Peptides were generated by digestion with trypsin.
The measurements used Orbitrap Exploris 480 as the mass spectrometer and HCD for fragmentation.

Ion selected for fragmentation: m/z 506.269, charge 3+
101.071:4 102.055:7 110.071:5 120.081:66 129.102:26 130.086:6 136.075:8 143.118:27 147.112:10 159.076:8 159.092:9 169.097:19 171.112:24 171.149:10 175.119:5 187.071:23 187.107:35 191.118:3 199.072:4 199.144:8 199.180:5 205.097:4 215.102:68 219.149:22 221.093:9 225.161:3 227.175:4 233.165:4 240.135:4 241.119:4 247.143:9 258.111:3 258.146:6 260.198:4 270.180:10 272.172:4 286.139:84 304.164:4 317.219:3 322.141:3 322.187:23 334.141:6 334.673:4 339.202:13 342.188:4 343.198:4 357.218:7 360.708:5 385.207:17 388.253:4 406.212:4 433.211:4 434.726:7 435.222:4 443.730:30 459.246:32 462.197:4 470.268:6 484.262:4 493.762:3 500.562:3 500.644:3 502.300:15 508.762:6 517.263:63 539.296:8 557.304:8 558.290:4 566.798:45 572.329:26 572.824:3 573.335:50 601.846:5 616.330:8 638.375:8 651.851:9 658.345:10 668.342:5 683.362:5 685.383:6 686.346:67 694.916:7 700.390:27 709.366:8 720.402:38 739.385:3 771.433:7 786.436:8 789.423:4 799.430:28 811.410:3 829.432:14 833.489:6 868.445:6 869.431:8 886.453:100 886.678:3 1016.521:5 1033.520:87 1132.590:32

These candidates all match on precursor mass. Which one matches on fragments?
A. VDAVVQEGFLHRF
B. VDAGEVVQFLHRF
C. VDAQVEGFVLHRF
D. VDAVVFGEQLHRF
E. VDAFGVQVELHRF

D, i.e. VDAVVFGEQLHRF. b and y ions matched in the spectrum: 13 for A, 8 for B, 8 for C, 17 for D and 9 for E.

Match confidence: near certain
Fragment ions: {"322.187": "y(2)", "459.246": "y(3)", "572.329": "y(4)", "700.390": "y(5)", "829.432": "y(6)", "886.453": "y(7)", "443.730": "y(7)++", "1033.520": "y(8)", "517.263": "y(8)++", "1132.590": "y(9)", "566.798": "y(9)++", "616.330": "y(10)++", "651.851": "y(11)++", "709.366": "y(12)++", "215.102": "b(2)", "286.139": "b(3)", "385.207": "b(4)", "683.362": "y(5)-NH3", "342.188": "y(5)-NH3++", "406.212": "y(6)-H2O++", "868.445": "y(7)-H2O", "869.431": "y(7)-NH3", "434.726": "y(7)-H2O++", "558.290": "y(9)-NH3++", "187.107": "a(2)", "258.146": "a(3)", "143.118": "internal AV-CO", "159.076": "internal DA-CO", "171.112": "internal AV", "171.149": "internal VV-CO", "187.071": "internal DA", "199.144": "internal VV", "205.097": "internal FG", "219.149": "internal VF-CO", "247.143": "internal VF", "270.180": "internal AVV", "304.164": "internal VFG", "334.141": "internal FGE", "433.211": "internal VFGE", "462.197": "internal FGEQ", "101.071": "immonium Q", "102.055": "immonium E", "110.071": "immonium H", "120.081": "immonium F"}